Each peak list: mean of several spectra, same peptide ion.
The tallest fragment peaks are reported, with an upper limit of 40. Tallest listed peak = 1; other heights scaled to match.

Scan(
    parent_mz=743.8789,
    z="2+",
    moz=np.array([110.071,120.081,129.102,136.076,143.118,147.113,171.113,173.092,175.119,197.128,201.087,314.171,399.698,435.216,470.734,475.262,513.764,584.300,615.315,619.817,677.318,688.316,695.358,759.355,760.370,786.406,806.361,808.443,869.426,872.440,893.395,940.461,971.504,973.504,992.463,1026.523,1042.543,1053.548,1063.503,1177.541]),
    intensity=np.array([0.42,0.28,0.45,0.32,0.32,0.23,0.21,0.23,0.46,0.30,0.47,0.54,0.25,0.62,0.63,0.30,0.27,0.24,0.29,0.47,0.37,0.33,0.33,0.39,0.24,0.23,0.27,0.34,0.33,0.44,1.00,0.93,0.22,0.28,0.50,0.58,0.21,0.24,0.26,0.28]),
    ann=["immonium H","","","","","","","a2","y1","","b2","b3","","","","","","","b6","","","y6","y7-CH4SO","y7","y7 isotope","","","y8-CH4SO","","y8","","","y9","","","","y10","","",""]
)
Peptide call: AELMAVLAHAGM[Oxidation]TR
Match confidence: 99%
Chemical formula: C62H107N19O19S2 | Calculated mass: 1485.7432 Da | Backbone bonds with an ion: 8 of 13 | Source protein: Biosynthetic arginine decarboxylase (speA, P21170) | Location: 153-166 | Organism: Escherichia coli

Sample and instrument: The sample was taken from Escherichia coli. For these spectra the fragmentation method was HCD.